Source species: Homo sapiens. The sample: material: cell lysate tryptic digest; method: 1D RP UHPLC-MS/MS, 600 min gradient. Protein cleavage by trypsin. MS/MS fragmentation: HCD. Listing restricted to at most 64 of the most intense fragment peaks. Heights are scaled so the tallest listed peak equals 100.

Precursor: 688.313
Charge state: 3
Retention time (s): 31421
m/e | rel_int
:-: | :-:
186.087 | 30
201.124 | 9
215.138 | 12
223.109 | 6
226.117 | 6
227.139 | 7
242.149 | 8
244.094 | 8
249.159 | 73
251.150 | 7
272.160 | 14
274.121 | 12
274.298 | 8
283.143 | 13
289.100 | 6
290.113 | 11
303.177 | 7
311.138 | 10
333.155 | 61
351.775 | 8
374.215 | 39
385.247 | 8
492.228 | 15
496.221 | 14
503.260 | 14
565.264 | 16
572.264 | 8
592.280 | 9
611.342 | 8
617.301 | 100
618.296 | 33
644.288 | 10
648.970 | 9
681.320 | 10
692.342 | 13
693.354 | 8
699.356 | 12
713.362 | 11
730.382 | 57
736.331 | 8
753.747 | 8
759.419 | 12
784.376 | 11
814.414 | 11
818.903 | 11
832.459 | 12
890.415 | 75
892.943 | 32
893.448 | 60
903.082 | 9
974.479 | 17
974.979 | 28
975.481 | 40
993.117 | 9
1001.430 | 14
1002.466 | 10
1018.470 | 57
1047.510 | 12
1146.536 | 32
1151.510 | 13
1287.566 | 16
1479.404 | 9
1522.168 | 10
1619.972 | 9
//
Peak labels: y(2) +QR 303.177, y(3) +A 374.215, y(4) +E 503.260, y(5) +N 617.301, y(6) +I 730.382, y(7) +C(+57.02) 890.415, y(8) +Q 1018.470, y(9) +Q 1146.536, b(2) +NA 186.087, b(3) +F 333.155, b(4) +Y 496.221, y(6)-NH3 713.362, y(9)-NH3^2 565.264, b(5)-NH3 592.280, b(7)-NH3 736.331, int NE 244.094, int C(+57.02)I 274.121, int FY-CO 283.143, int FY 311.138
Potential peptides:
  NAFYIGSYQQC(+57.02)INEAQR at M+1: 65%
  NAFYIGSYQ(+0.98)QC(+57.02)INEAQR: 20%
Source protein: Coatomer subunit epsilon (COPE, O14579)
Residues: 24-40